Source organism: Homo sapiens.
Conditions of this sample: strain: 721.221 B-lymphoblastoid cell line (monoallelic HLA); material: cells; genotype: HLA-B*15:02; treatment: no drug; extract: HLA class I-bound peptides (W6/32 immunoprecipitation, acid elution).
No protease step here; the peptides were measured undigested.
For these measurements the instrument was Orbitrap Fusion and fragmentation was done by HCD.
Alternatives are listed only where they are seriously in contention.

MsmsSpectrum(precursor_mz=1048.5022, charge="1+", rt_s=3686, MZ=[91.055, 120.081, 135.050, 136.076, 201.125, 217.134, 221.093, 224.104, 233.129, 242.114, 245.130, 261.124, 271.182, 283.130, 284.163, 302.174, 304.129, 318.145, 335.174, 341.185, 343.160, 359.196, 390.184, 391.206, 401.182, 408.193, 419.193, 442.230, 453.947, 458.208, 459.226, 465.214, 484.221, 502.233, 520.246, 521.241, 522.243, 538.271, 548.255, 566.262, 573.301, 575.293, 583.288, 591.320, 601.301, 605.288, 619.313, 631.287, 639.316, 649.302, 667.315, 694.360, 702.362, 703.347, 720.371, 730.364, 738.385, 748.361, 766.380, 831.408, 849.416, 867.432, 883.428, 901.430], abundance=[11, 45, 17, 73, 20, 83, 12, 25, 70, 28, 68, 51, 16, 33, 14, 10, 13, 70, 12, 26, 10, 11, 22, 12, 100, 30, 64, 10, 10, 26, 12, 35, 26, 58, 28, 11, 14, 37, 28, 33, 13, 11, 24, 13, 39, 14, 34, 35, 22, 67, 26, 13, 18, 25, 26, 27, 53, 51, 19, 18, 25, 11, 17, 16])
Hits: {"FPYGTTVTY": "near certain, 99%"}
Calculated mass: 1047.4913 Da
Precursor mass error: +3.4 ppm
Share of listed intensity explained: 50%
Backbone bonds with an ion: 8 of 8
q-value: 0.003
Species: Homo sapiens
Labelled peaks: Imm-F = 120.081; Imm-Y = 136.076; a2 = 217.134; b2 = 245.130; y2 = 283.130; int TTV-H2O = 284.163; int TTV = 302.174; int PYG = 318.145; int GTTV = 359.196; b3 = 408.193; int PYGT = 419.193; b4 = 465.214; int PYGTT = 520.246; a5 = 538.271; b5-H2O = 548.255; b5 = 566.262; int PYGTTV = 619.313; a6 = 639.316; b6-H2O = 649.302; b6 = 667.315; a7 = 738.385; b7 = 766.380; b8-H2O = 849.416; b8 = 867.432; y8-H2O = 883.428; y8 = 901.430